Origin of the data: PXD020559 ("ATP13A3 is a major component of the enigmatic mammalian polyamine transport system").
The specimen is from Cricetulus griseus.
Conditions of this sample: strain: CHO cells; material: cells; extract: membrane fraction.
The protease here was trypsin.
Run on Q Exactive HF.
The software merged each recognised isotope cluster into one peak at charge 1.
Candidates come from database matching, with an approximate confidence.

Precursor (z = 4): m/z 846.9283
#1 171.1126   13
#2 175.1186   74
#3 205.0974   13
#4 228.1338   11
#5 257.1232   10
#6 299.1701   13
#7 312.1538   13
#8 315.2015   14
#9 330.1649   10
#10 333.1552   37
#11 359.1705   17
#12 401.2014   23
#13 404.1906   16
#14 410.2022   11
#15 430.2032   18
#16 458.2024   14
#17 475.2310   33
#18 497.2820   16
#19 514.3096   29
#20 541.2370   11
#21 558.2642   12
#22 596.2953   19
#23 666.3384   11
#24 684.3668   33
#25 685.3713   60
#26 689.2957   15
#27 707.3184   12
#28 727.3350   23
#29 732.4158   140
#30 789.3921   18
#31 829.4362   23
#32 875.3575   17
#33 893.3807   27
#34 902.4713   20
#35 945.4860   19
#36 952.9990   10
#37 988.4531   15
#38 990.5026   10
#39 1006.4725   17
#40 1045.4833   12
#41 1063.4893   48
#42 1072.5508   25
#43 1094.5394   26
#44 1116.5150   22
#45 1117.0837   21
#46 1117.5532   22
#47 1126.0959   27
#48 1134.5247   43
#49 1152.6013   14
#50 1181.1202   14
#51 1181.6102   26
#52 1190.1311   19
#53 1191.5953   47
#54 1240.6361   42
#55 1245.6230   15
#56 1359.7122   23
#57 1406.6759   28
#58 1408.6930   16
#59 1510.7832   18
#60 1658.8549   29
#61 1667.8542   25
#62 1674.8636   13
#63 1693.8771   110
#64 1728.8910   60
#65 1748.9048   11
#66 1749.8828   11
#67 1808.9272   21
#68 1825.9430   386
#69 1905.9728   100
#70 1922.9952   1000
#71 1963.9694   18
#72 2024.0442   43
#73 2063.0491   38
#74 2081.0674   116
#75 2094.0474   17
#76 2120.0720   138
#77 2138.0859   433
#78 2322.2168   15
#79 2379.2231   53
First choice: FGQAATMEGIGAIGGTPPAFNRPAPGADFAPNKR
Reliability: 99%
Other possibilities: -
Modified residues: none
Monoisotopic mass: 3383.6833 Da
Precursor mass error: +0.2 ppm
Backbone bonds with an ion: 22 of 33
Protein: Non-POU domain-containing octamer-binding protein (Nono, A0A8C2L8F1)
Protein positions: 436-469
Taxon: Cricetulus griseus
Precursor neutral mass: 3383.684 Da
Stretches of unproven order: F1-G2, T6-M7, E8-G9, N21-R22, P23-A24, P25-D28, F29-A30, P31-K33
Peak annotations: 171.1126 (int GI), 175.1186 (y1), 205.0974 (b2), 228.1338 (int GIG), 257.1232 (int GQA), 299.1701 (int GIGA), 333.1552 (b3), 404.1906 (b4), 458.2024 (b5-NH3), 475.2310 (b5), 497.2820 (y4-NH3), 514.3096 (y4), 558.2642 (b6-H2O), 707.3184 (b7), 732.4158 (y6), 829.4362 (y15^2), 893.3807 (b9), 952.9990 (y18-H2O^2), 988.4531 (b10-H2O), 1006.4725 (b10), 1045.4833 (b11-H2O), 1063.4893 (b11), 1072.5508 (y10), 1116.5150 (b12-H2O), 1117.0837 (y22-H2O^2), 1126.0959 (y22^2), 1134.5247 (b12), 1152.6013 (y23-H2O^2), 1181.1202 (y24-H2O^2), 1181.6102 (y24-NH3^2), 1190.1311 (y24^2), 1240.6361 (y12), 1510.7832 (y14), 1728.8910 (y16), 1808.9272 (y17-NH3), 1825.9430 (y17), 1905.9728 (y18-NH3), 1922.9952 (y18), 2024.0442 (y19), 2063.0491 (y20-H2O), 2081.0674 (y20), 2120.0720 (y21-H2O), 2138.0859 (y21), 2322.2168 (y23), 2379.2231 (y24)